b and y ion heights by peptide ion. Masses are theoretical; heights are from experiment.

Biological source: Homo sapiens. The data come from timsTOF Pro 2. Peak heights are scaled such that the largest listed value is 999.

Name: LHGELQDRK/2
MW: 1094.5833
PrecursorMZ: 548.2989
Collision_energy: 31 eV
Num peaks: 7
303.214 266 y2
546.299 544 y4
550.298 822 b5
659.383 348 y5
793.384 645 b7
845.448 999 y7
982.506 544 y8

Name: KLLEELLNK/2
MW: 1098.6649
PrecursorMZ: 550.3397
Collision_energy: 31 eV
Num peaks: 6
355.270 999 b3
726.440 848 b6
745.409 500 y6
839.524 893 b7
858.493 628 y7
971.577 416 y8

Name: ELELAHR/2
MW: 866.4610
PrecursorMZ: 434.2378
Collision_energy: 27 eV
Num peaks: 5
312.178 567 y2
383.215 654 y3
496.299 877 y4
625.342 999 y5
738.426 471 y6

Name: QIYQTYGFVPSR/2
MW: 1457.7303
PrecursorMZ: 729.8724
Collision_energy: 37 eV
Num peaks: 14
242.150 364 b2
262.151 288 y2
359.204 719 y3
405.213 390 b3
458.272 411 y4
605.341 318 y5
634.320 415 b5
662.362 703 y6
797.383 330 b6
825.425 296 y7
854.404 529 b7
926.473 999 y8
1054.532 550 y9
1217.595 339 y10

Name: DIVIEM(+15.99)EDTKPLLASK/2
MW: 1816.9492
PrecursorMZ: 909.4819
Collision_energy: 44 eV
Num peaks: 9
328.187 785 b3
441.271 999 b4
628.403 839 y6
961.418 595 b8
972.572 534 y9
1101.615 541 y10
1190.561 450 b10
1248.650 99 y11
1377.693 770 y12

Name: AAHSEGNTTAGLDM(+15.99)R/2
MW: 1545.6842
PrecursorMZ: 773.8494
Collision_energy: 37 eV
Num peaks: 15
322.154 340 y2
367.172 350 b4
496.215 999 b5
553.237 305 b6
607.287 480 y5
667.279 491 b7
678.324 473 y6
779.372 368 y7
880.419 228 y8
940.412 309 b10
997.433 266 b11
1051.484 365 y10
1180.526 161 y11
1225.544 452 b13
1267.558 421 y12

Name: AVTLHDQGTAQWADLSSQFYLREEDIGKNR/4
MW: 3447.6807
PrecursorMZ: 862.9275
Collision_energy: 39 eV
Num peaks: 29
272.160 328 b3
462.233 416 b9(2+)
558.791 386 y9(2+)
561.781 786 b11(2+)
587.362 304 y5
615.333 431 y10(2+)
637.330 622 b6
654.820 419 b12(2+)
690.339 899 b13(2+)
747.852 380 b14(2+)
765.389 361 b7
770.399 425 y12(2+)
822.410 316 b8
831.432 267 y7
834.429 556 y13(2+)
877.945 352 y14(2+)
921.461 683 y15(2+)
923.458 289 b9
960.474 200 y8
978.003 459 y16(2+)
994.495 999 b10
1035.516 598 y17(2+)
1071.035 383 y18(2+)
1122.554 331 b11
1164.074 33 y19(2+)
1228.104 419 y20(2+)
1263.622 325 y21(2+)
1308.633 310 b12
1494.697 258 b14

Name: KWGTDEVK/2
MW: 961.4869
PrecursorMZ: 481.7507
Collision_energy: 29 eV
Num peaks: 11
246.181 96 y2
315.182 439 b2
375.224 322 y3
473.251 328 b4
490.251 312 y4
588.278 399 b5
591.298 374 y5
648.320 999 y6
717.320 275 b6
816.389 229 b7
834.399 569 y7

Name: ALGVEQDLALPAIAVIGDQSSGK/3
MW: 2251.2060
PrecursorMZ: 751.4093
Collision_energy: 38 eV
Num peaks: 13
621.284 697 y6
678.305 999 y7
713.346 782 b7
791.389 565 y8
826.430 565 b8
890.458 519 y9
897.468 767 b9
961.495 387 y10
1010.552 643 b10
1178.642 891 b12
1242.669 844 y13
1291.726 829 b13
1362.763 666 b14